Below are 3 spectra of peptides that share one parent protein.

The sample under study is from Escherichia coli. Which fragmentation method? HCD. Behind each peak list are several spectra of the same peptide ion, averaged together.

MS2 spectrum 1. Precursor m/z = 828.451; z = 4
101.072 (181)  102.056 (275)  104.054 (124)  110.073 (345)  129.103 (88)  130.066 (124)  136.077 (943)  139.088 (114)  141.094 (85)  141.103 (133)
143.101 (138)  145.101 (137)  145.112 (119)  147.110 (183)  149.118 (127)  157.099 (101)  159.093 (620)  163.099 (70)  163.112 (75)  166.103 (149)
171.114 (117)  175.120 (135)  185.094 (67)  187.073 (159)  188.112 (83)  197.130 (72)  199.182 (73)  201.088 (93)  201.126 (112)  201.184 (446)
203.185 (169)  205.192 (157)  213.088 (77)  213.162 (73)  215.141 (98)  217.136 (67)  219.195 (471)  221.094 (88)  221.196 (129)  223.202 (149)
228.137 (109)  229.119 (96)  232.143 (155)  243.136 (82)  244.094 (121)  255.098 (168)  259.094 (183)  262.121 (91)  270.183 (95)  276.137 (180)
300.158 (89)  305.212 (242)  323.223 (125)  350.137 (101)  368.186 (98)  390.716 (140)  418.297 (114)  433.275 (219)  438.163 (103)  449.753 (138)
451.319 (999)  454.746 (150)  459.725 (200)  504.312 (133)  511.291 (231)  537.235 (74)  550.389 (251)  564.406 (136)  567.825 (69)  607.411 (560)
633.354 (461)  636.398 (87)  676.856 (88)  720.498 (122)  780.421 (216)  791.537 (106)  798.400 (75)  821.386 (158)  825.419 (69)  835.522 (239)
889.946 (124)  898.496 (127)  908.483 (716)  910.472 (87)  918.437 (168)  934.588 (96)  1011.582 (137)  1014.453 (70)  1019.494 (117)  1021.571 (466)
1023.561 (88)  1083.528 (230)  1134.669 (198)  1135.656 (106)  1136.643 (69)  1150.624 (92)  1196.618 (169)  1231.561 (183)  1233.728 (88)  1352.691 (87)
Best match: (+304.21)-QAEFQILYGEGINFYGELVDLGVK(+304.21) (very high, 99%)
Fragment annotation:
101.072	immonium Q
102.056	immonium E
136.077	immonium Y
244.094	int(GEG)
270.183	int(LGV)
300.158	int(EGI)
305.212	whole tag
350.137	int(YGE)
433.275	b_1+
451.319	y_1+
504.312	b_2+
550.389	y_2+
607.411	y_3+
633.354	b_3+
720.498	y_4+
780.421	b_4+
835.522	y_5+
908.483	b_5+
934.588	y_6+
1021.571	b_6+
1134.669	b_7+
1135.656	b_7+ iso1
1136.643	b_7+ iso2
1233.728	y_9+

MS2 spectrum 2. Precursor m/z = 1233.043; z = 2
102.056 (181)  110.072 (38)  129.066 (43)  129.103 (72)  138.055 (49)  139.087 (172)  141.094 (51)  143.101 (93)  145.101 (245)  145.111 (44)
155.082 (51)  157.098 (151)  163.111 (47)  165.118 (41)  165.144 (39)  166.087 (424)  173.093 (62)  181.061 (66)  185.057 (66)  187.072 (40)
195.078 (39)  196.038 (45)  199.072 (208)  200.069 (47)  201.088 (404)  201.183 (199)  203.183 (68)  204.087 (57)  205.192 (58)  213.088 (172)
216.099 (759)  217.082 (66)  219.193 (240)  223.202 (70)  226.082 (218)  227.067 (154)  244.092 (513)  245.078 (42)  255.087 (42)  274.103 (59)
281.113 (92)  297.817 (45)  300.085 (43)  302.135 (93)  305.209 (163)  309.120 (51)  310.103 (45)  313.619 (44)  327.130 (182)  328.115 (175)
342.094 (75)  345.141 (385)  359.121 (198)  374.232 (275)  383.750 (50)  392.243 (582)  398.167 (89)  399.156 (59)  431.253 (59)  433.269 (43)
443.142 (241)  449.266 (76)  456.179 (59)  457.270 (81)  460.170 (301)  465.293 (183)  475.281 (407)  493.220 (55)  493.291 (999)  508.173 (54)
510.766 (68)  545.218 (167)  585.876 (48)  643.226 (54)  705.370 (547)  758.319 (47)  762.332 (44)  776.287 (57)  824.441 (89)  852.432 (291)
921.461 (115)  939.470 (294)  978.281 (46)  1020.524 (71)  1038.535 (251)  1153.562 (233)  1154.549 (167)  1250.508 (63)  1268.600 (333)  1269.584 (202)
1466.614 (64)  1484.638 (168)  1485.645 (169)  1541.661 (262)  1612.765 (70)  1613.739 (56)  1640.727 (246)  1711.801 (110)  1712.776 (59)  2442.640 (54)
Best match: (+304.21)-STPDFSVDDSEGVAETNEDF (very high, 99%)
Fragment annotation:
102.056	immonium E
166.087	y_1+
274.103	int(SEG)
281.113	y_2+
302.135	int(SVD)
305.209	whole tag
327.130	int(ETN-H2O)
345.141	int(ETN)
359.121	int(NED)
392.243	b_1+
460.170	int(TNED)
465.293	a_2+
475.281	b_2-H2O+
493.291	b_2+
705.370	b_4+
824.441	a_5+
852.432	b_5+
921.461	b_6-H2O+
939.470	b_6+
1020.524	b_7-H2O+
1038.535	b_7+
1153.562	b_8+
1154.549	b_8+ iso1
1268.600	b_9+
1269.584	b_9+ iso1
1466.614	b_11-H2O+
1484.638	b_11+
1485.645	b_11+ iso1
1541.661	b_12+
1612.765	a_13+
1640.727	b_13+
1711.801	b_14+

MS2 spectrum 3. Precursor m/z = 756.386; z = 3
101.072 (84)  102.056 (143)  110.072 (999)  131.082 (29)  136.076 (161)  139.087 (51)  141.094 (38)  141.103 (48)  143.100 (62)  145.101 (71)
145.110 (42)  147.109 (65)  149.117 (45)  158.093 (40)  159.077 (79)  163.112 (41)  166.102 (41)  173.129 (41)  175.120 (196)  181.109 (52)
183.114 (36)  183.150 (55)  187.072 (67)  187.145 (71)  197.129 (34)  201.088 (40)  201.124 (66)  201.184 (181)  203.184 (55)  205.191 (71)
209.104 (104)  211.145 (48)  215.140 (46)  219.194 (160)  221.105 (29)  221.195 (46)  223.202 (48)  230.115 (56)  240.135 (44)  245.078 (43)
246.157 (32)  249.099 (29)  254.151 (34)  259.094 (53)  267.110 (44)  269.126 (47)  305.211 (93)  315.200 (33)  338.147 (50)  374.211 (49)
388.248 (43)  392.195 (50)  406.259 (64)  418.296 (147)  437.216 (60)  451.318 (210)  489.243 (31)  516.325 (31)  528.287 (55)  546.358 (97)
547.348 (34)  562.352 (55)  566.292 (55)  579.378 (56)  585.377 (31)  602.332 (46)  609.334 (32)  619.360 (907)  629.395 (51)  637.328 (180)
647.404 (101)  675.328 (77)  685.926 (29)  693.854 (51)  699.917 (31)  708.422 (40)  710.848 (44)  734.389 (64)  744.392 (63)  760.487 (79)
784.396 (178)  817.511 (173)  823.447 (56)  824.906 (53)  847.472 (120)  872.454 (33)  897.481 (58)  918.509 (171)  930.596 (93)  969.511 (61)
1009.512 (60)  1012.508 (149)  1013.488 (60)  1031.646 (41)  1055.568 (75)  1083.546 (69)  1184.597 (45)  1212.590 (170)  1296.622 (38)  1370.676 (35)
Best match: (+304.21)-TC(+57.02)AFIDAEHALDPIYAR (very high, 99%)
Fragment annotation:
102.056	immonium E
110.072	immonium H
136.076	immonium Y
158.093	y_1-NH3+
159.077	int(DA-CO)
175.120	y_1+
181.109	int(HA-CO)
183.150	int(PI-CO)
187.072	int(DA)
201.088	int(AE)
209.104	int(HA)
211.145	int(PI)
246.157	y_2+
249.099	int(EH-H2O)
267.110	int(EH)
305.211	whole tag
338.147	int(AEH)
374.211	int(PIY)
392.195	y_3-NH3+
406.259	b_1+
437.216	int(HALD)
489.243	int(DPIY)
528.287	y_9++
566.292	b_2+
602.332	y_5-NH3+
609.334	a_3+
619.360	y_5+
637.328	b_3+
675.328	b_9++
710.848	b_10++
734.389	y_6+
784.396	b_4+
824.906	b_12++
847.472	y_7+
897.481	b_5+
918.509	y_8+
1012.508	b_6+
1055.568	y_9+
1083.546	b_7+
1184.597	y_10+
1212.590	b_8+
1370.676	y_12+

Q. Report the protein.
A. Protein RecA (recA, P0A7G6).

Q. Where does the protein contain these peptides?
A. TCAFIDAEHALDPIYAR (90-106), QAEFQILYGEGINFYGELVDLGVK (258-281), STPDFSVDDSEGVAETNEDF (334-353).

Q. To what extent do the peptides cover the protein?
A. A total of 61 of 353 residues (17%).